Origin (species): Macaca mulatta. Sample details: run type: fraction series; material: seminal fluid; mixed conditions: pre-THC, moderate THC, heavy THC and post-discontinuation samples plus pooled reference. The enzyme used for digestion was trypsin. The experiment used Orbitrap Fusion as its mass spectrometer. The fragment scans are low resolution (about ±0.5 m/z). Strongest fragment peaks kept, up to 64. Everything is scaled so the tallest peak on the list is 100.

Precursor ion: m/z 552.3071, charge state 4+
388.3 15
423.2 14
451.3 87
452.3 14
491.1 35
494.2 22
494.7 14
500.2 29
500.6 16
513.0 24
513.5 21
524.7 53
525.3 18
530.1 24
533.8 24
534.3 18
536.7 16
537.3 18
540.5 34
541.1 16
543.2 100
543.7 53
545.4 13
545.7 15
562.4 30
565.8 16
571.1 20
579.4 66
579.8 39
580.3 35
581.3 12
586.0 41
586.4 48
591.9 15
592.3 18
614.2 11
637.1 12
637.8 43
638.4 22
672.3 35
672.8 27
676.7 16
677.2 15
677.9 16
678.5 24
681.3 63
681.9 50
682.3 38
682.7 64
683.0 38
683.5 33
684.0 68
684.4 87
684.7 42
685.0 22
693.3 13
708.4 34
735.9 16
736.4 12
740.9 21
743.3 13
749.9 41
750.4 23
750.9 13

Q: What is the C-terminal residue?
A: That is lysine (K).

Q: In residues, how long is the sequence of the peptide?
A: The peptide is 13 residues long.

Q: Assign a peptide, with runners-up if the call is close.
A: [TMTpro]-TNREQDLLSHEQK[TMTpro]
Posterior probability: 99%
Could also be: n/a

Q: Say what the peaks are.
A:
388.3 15 unassigned
423.2 14 unassigned
451.3 87 y1
452.3 14 y1 13C
491.1 35 unassigned
494.2 22 unassigned
494.7 14 unassigned
500.2 29 unassigned
500.6 16 unassigned
513.0 24 unassigned
513.5 21 unassigned
524.7 53 b6 2+
525.3 18 unassigned
530.1 24 unassigned
533.8 24 unassigned
534.3 18 unassigned
536.7 16 unassigned
537.3 18 unassigned
540.5 34 unassigned
541.1 16 unassigned
543.2 100 unassigned
543.7 53 unassigned
545.4 13 unassigned
545.7 15 unassigned
562.4 30 unassigned
565.8 16 unassigned
571.1 20 unassigned
579.4 66 y2
579.8 39 y7 2+
580.3 35 unassigned
581.3 12 unassigned
586.0 41 unassigned
586.4 48 unassigned
591.9 15 unassigned
592.3 18 unassigned
614.2 11 unassigned
637.1 12 unassigned
637.8 43 b8 2+ or y8 2+
638.4 22 unassigned
672.3 35 unassigned
672.8 27 unassigned
676.7 16 unassigned
677.2 15 unassigned
677.9 16 unassigned
678.5 24 unassigned
681.3 63 b9 2+
681.9 50 unassigned
682.3 38 unassigned
682.7 64 unassigned
683.0 38 unassigned
683.5 33 unassigned
684.0 68 unassigned
684.4 87 unassigned
684.7 42 unassigned
685.0 22 unassigned
693.3 13 unassigned
708.4 34 y3
735.9 16 unassigned
736.4 12 unassigned
740.9 21 unassigned
743.3 13 unassigned
749.9 41 b10 2+
750.4 23 unassigned
750.9 13 unassigned

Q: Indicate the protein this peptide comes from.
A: Semenogelin II (A0A5F8AN13), residues 705 to 717 (not unique: other genes encoding it, 1).

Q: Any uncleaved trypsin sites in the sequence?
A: Missed after R3; count 1.

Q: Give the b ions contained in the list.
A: b6, b9 and b10.